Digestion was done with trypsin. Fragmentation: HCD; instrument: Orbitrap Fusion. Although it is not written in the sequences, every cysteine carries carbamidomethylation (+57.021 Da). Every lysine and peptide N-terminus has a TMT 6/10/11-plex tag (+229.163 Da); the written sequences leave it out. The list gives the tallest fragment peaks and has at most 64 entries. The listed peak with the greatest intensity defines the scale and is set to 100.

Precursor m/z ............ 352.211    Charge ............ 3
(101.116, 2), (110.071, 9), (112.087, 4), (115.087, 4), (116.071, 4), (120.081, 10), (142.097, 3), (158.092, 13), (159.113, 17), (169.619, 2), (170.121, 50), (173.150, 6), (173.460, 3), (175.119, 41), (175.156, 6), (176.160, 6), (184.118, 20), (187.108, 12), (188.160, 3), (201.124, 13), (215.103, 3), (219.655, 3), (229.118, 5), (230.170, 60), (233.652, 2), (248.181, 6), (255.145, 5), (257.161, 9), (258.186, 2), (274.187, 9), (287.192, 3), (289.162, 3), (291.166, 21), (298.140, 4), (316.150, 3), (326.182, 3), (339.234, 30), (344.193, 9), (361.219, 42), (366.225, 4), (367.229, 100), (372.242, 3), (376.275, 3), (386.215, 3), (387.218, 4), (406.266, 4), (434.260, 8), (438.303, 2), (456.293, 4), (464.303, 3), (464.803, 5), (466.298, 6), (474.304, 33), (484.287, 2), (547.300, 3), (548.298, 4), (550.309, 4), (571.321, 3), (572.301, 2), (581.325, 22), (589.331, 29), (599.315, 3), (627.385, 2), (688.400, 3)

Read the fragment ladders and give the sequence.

Since the precursor at m/z 352.211 has charge 3+, its neutral mass is 1053.611 Da.

For the y series, read from the C-terminus and start from water plus a proton (19.018):
y1 175.119: +156.101 = R
y2 274.187: +99.068 = V
y3 361.219: +87.032 = S
y4 474.304: +113.085 = L/I
y5 589.331: +115.027 = D
y6 688.400: +99.069 = V
Subtracting the last y ion from MH+: 366.22 = H with the terminal +229.16

b series from the N-terminal end, starting value H+ (1.007):
b1 367.229: +366.222 = H with the terminal +229.16
b2 466.298: +99.069 = V
b3 581.325: +115.027 = D

Answer: the peptide is HVDISVR, with calculated mass 1053.613 Da. Note that the steps do not separate L from I.

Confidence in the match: very strong
Ions assigned: [(367.229, "b1"), (230.170, "intact tag"), (361.219, "y3"), (175.119, "y1"), (474.304, "y4"), (339.234, "a1"), (589.331, "y5"), (581.325, "b3"), (291.166, "b3^2"), (184.118, "b1^2"), (159.113, "int SV-28"), (158.092, "y1-17"), (201.124, "int IS"), (187.108, "int SV"), (274.187, "y2"), (110.071, "immonium H"), (344.193, "y3-17"), (257.161, "y2-17"), (466.298, "b2"), (229.118, "int DI"), (298.140, "int DIS-18"), (112.087, "immonium R-17"), (456.293, "y4-18"), (316.150, "int DIS"), (571.321, "y5-18"), (688.400, "y6"), (215.103, "int VD"), (438.303, "a2"), (233.652, "b2^2"), (572.301, "y5-17")]